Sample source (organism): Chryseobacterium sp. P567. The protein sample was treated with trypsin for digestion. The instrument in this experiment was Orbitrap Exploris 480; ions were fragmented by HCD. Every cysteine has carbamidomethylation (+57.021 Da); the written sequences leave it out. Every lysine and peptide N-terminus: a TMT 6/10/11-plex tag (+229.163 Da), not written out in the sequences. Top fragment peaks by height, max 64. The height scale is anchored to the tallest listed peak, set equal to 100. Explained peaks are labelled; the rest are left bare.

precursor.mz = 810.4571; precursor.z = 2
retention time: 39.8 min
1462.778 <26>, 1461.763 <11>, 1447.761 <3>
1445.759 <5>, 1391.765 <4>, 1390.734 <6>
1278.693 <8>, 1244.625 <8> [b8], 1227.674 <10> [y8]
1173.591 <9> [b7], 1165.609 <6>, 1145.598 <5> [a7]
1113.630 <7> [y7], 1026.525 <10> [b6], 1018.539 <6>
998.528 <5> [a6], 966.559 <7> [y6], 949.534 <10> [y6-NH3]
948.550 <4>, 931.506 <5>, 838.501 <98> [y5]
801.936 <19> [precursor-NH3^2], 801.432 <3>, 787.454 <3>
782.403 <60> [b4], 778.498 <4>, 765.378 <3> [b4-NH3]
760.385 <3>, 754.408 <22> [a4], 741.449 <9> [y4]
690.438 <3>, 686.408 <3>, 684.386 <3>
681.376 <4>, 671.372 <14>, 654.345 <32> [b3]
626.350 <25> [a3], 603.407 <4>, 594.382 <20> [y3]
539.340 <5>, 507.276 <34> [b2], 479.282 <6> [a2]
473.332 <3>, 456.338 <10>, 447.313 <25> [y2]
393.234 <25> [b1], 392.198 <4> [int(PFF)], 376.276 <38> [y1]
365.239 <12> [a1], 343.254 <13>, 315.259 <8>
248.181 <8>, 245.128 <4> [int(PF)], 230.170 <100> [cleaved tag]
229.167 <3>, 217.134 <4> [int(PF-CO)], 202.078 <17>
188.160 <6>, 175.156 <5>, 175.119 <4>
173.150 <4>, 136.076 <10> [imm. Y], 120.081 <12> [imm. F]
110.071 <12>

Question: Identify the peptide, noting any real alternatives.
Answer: YNFQPFFAK
Match probability: 90%